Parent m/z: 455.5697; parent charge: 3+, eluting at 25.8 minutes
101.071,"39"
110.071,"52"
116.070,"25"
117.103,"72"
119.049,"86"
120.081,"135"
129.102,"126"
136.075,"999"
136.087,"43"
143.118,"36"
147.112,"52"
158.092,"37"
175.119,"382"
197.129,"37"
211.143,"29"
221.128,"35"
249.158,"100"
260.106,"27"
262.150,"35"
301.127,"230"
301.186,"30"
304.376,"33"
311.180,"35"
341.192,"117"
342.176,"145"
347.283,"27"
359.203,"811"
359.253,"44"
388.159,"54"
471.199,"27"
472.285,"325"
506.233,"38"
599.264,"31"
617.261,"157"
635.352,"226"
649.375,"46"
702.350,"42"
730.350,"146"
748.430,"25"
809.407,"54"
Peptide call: YHSTQLYIPSR
Conf.: almost certain
Alternatives: none
Mods: none | Elemental formula: C62H93N17O18 | Precursor mass error: -0.9 ppm | Explained intensity: 78% | Bonds covered: 8 of 10 | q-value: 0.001 | From protein: Alpha-amylase/branching enzyme C-terminal all beta domain-containing protein (PCOR1329_LOCUS67615, A0ABN9WI88) | Observed mass: 1363.687 Da | Order not fixed by the main ion series: Y1-H2, T4-Q5
Ions assigned: 136.075 -> imm(Y), 359.203 -> y3, 175.119 -> y1, 472.285 -> y4, 301.127 -> b2, 635.352 -> y5, 617.261 -> b5, 730.350 -> b6, 342.176 -> y3-NH3, 341.192 -> y3-H2O, 388.159 -> b3, 110.071 -> imm(H), 702.350 -> a6, 101.071 -> imm(Q), 158.092 -> y1-NH3, 262.150 -> y2, 599.264 -> b5-H2O, 211.143 -> int(IP), 471.199 -> b4-H2O, 748.430 -> y6

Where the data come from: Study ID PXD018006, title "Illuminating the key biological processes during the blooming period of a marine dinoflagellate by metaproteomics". The sample under study is from Prorocentrum donghaiense. Trypsin digestion, Strata-X C18 desalting, high-pH reversed-phase fractionation into 10 fractions, each analysed twice by nano-LC-MS/MS on a Q Exactive HF, data-dependent top-30 acquisition, label-free. Sample conditions: material: cells (field phytoplankton); setting: coastal sea, dinoflagellate bloom area; extract: tryptic peptides, high-pH reversed-phase fraction. The sample was digested using trypsin. Fragment spectra were generated by HCD and measured on Q Exactive HF.